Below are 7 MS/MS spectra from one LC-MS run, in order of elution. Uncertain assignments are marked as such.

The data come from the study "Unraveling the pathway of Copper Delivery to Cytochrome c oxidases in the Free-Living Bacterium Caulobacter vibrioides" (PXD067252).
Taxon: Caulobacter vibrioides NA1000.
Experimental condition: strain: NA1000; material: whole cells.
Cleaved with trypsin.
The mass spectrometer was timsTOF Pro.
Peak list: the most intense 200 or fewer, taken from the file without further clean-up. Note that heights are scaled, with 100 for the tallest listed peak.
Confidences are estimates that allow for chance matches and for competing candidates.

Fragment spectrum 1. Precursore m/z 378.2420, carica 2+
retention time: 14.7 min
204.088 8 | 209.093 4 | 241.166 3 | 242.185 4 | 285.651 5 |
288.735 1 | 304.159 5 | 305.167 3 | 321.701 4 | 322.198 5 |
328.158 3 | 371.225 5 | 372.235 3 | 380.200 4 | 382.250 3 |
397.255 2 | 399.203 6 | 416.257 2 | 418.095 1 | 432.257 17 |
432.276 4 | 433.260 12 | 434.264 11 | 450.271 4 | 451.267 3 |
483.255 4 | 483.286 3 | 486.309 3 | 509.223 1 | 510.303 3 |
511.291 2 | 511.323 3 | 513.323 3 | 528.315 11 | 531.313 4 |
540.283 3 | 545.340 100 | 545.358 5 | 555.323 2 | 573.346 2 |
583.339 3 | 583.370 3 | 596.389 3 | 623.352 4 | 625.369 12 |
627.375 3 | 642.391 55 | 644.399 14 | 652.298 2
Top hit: none found

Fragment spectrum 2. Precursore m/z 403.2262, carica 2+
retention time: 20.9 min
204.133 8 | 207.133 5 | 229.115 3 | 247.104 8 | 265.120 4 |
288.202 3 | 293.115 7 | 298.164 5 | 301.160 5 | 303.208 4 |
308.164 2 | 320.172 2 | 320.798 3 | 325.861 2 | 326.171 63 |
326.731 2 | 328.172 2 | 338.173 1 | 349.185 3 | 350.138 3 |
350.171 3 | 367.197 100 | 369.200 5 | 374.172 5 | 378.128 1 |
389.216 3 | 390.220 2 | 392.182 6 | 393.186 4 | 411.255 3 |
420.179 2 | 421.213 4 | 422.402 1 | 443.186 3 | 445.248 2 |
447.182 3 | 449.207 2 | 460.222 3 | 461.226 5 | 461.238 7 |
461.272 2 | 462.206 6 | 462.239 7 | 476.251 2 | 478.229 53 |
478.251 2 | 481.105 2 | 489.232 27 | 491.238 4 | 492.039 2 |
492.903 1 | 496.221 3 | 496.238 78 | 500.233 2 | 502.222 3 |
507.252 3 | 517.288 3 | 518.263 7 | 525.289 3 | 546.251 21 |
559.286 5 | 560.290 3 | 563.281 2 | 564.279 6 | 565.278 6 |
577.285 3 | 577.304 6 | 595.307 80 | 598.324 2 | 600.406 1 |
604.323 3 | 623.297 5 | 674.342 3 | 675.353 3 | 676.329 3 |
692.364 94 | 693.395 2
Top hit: unknown

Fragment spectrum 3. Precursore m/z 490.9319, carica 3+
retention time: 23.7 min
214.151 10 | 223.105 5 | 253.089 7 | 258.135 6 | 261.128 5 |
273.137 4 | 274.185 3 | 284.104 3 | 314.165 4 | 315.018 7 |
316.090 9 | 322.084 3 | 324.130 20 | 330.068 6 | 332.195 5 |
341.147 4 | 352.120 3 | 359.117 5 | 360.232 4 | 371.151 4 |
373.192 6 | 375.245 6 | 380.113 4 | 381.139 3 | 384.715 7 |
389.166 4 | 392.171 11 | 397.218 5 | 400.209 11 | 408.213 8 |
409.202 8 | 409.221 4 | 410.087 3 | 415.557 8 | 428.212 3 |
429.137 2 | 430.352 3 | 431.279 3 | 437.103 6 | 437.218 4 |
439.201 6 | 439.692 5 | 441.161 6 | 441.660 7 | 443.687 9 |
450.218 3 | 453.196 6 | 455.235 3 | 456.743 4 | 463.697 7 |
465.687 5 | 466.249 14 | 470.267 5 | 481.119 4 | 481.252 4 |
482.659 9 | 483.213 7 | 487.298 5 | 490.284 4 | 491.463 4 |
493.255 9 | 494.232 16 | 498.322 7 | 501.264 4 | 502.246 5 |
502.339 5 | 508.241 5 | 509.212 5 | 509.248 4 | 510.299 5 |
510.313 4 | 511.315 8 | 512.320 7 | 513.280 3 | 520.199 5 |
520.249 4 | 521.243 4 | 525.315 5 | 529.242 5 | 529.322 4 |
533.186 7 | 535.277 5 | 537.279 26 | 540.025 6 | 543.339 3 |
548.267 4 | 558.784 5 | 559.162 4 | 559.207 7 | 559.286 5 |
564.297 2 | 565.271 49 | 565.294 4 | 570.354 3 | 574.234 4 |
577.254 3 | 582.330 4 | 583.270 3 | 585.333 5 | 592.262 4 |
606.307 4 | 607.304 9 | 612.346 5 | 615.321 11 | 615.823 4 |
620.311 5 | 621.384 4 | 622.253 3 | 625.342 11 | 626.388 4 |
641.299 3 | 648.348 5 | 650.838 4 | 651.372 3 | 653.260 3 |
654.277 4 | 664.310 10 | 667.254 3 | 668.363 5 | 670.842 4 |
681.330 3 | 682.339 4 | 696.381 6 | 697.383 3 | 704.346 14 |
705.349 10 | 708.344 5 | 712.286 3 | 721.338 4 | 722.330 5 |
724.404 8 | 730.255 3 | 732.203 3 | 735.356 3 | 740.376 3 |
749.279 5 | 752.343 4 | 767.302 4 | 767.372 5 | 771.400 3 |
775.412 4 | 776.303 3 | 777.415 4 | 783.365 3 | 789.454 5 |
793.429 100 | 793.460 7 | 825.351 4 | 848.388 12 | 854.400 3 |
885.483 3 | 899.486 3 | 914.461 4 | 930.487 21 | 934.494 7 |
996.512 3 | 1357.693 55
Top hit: unknown

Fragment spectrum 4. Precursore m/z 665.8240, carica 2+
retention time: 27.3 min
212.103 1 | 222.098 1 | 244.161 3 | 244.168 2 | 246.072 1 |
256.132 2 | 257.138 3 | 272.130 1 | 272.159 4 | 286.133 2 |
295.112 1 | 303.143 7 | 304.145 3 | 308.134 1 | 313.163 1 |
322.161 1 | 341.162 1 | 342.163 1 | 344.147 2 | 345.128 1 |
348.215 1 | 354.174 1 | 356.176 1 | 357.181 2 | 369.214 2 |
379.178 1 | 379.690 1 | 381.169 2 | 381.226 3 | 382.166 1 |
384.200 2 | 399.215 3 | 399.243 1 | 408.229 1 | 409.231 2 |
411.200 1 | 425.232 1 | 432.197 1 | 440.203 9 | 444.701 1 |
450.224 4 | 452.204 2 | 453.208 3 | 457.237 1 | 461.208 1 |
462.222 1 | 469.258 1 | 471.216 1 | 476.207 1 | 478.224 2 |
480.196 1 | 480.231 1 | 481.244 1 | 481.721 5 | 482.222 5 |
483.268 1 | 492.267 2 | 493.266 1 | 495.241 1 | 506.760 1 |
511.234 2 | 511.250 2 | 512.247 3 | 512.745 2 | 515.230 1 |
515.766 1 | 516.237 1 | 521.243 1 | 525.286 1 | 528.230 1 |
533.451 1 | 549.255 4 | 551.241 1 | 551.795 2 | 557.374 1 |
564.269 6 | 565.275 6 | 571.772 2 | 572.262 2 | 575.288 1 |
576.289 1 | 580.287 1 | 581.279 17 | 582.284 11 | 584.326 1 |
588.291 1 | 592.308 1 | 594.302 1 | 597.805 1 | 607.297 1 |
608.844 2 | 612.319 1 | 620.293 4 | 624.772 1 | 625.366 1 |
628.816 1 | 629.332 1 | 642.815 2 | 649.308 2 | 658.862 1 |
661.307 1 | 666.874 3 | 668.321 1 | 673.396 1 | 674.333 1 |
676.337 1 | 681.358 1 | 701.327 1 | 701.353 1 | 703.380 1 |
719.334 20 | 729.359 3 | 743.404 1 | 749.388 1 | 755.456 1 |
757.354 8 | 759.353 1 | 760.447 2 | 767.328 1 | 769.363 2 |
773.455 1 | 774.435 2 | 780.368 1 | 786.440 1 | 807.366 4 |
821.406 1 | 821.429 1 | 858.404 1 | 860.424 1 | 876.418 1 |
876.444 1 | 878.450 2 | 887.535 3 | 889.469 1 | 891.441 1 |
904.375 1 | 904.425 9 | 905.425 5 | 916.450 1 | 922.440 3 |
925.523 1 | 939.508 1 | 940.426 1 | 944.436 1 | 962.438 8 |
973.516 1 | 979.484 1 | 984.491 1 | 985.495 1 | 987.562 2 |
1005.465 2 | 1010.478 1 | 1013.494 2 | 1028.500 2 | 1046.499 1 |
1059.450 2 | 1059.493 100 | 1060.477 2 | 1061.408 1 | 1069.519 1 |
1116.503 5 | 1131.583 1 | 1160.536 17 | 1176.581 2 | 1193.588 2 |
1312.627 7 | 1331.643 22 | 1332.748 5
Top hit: no reliable match

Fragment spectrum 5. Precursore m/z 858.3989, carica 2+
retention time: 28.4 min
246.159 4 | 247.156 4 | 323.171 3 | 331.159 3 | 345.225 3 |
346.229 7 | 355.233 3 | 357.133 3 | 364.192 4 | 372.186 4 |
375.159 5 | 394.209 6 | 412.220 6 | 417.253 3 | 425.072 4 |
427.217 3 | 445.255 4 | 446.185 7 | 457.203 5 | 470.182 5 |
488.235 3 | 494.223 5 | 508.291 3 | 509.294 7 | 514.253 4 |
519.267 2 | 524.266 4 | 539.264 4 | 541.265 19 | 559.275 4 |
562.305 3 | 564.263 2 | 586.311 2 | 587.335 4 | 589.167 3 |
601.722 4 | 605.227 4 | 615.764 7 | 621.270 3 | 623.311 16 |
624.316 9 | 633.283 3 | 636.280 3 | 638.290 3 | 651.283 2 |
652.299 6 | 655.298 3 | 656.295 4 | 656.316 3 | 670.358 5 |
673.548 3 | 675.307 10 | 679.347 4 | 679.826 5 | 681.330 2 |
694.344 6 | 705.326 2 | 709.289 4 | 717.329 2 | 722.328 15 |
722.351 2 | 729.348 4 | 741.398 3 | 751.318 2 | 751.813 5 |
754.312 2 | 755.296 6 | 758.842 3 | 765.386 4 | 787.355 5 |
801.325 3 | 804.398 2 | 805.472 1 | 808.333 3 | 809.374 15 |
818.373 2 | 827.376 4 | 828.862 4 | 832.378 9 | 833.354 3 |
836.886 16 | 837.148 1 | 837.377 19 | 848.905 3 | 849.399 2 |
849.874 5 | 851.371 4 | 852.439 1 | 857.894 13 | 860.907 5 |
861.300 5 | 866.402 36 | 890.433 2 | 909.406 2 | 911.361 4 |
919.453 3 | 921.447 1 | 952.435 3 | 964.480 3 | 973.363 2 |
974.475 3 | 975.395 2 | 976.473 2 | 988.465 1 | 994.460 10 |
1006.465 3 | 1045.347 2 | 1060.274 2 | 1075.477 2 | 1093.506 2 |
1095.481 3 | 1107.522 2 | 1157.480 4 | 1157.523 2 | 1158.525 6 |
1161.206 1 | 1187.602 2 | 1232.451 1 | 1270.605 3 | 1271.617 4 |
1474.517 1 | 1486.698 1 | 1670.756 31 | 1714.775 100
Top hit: unidentified

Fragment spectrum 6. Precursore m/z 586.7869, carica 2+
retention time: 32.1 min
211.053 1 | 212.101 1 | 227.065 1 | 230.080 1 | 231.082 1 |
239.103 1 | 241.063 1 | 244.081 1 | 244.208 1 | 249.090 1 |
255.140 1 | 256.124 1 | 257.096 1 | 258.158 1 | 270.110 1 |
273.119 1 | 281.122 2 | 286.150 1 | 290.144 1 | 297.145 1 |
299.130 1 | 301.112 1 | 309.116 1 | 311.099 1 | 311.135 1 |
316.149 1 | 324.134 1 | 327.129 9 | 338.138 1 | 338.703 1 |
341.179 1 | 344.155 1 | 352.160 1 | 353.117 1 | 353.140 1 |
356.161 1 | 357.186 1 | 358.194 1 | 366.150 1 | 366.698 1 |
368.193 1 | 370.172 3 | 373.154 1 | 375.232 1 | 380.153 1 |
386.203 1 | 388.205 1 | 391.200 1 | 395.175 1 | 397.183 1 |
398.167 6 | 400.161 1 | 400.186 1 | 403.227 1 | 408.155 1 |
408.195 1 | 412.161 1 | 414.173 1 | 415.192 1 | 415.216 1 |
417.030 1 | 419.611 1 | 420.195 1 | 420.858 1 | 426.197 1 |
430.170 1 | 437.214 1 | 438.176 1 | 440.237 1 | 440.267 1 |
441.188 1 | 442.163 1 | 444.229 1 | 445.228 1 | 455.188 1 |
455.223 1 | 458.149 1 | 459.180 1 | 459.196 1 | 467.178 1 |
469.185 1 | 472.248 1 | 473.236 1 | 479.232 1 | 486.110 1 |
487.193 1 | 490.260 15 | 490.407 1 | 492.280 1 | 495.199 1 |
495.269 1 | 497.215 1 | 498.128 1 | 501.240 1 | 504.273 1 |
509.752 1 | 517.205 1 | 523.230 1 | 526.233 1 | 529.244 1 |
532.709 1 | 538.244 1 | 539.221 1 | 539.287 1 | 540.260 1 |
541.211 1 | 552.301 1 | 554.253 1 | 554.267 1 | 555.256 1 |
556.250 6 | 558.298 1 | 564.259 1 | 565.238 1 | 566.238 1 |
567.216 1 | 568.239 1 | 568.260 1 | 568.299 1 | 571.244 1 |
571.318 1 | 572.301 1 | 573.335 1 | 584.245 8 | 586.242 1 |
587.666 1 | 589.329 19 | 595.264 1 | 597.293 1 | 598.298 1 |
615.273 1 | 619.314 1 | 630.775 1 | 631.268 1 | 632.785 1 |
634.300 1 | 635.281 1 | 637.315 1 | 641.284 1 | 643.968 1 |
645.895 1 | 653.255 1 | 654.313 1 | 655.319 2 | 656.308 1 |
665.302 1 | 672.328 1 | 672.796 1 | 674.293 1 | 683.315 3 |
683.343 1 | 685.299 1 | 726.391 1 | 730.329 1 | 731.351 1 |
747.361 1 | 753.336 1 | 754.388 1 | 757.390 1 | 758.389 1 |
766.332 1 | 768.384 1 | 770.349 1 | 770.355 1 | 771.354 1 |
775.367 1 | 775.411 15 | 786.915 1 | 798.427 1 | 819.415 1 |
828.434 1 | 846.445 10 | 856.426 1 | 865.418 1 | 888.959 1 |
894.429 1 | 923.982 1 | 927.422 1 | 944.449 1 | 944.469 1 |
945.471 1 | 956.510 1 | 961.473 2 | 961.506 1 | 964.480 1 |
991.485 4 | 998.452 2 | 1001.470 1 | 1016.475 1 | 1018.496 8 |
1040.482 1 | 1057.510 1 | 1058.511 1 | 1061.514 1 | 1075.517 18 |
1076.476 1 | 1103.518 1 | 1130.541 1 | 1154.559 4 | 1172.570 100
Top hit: not identified

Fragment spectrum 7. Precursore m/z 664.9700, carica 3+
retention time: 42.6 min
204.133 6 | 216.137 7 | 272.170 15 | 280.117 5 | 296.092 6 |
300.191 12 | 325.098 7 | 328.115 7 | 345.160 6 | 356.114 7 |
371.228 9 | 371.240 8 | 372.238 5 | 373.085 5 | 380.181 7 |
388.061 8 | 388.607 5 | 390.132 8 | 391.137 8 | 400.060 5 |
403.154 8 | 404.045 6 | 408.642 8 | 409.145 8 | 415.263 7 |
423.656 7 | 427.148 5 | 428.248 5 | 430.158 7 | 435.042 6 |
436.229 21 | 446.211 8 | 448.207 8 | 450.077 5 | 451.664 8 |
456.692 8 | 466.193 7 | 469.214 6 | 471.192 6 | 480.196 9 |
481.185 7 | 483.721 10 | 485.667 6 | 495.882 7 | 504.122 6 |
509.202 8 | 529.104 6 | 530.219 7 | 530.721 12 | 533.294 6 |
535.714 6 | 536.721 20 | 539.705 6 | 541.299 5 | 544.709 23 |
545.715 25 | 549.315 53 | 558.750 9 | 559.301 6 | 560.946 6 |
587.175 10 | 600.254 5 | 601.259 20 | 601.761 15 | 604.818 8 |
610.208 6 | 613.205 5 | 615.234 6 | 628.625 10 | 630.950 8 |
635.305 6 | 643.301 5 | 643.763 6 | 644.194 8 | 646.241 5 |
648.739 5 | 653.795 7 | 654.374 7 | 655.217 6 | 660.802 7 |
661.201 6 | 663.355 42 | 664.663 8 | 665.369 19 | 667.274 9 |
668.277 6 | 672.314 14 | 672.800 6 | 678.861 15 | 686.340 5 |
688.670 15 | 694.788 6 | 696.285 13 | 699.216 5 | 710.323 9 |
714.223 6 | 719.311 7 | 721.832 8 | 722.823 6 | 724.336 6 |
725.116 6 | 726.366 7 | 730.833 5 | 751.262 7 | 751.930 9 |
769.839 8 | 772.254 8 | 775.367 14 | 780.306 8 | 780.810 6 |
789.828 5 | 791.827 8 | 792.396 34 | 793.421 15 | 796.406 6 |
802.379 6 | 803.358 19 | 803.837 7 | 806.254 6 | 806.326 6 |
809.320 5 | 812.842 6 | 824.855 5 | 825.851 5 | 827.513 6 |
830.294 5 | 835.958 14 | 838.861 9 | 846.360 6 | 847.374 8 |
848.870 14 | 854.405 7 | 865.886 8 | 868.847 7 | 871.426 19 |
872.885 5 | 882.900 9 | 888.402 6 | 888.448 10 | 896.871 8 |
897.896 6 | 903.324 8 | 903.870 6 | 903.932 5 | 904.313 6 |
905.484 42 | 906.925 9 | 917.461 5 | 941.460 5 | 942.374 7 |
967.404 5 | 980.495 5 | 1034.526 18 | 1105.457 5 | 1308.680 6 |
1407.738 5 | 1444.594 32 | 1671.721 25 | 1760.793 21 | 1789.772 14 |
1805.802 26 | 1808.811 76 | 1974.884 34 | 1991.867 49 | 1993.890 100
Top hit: none found